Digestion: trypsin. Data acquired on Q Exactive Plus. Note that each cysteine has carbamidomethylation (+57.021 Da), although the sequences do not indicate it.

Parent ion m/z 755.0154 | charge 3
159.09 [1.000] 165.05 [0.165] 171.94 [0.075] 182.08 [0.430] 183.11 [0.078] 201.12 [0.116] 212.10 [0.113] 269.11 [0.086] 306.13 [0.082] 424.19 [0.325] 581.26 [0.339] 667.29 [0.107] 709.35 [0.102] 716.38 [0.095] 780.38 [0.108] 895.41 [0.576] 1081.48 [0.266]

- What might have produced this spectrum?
  YLM(+15.99)WGLSSDLWGEKPNTSY - very strong

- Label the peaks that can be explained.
  182.08 [y1], 269.11 [y2], 581.26 [y5], 709.35 [y6], 895.41 [y8], 1081.48 [y9], 424.19 [b3], 667.29 [b5], 780.38 [b6], 716.38 [b6-64], 183.11 [internal LS-18], 201.12 [internal LS], 212.10 [internal PN], 159.09 [imm W]

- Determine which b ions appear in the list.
  b3, b5 and b6.

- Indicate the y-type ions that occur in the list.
  y1, y2, y5, y6, y8 and y9.

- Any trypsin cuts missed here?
  None present.